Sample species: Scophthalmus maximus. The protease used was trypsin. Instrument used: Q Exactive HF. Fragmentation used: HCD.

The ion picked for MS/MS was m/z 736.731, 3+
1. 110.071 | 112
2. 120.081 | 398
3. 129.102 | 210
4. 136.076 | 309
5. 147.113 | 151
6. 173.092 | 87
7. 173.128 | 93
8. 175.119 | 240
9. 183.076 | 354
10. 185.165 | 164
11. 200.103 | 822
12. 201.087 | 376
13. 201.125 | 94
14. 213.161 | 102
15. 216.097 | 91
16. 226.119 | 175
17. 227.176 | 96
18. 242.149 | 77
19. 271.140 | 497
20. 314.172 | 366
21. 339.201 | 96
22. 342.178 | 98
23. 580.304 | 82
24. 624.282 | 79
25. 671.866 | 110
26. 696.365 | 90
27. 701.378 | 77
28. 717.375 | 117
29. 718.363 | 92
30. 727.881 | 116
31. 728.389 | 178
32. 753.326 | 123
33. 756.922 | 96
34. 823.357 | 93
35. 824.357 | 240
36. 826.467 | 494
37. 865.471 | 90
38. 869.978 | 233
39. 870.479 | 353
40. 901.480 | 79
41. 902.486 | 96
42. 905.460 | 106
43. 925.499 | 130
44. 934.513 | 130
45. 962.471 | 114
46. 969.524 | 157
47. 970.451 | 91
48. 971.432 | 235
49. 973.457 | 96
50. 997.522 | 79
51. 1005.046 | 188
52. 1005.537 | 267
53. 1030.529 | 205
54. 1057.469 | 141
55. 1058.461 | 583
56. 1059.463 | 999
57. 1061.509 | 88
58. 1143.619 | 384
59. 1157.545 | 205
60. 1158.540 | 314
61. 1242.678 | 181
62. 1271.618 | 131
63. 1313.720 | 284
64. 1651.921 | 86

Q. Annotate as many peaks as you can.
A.
ion	m/z
immonium H	110.071
y1-H2O	129.102
immonium Y	136.076
y1	147.113
b2-NH3	183.076
b2	200.103
b3	271.140
internal-IEA	314.172
internal-PQI	339.201
b4	342.178
y5	580.304
y6	717.375
y15++	826.467
y16++	869.978
y16++ isotope	870.479
y8	901.480
y17-NH3++	925.499
y18++	969.524
y19++	1005.046
y9	1030.529
y10	1143.619
y11	1242.678
y12	1313.720
y15	1651.921

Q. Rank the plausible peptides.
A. AQAAQSPQIAVIEALHQAAYK [confident, 99%]

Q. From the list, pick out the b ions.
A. b2, b3 and b4.

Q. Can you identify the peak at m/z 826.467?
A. For m/z 826.467, the assignment is y15++: the last 15 residues (PQIAVIEALHQAAYK), charge 2+.

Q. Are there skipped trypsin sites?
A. No missed sites.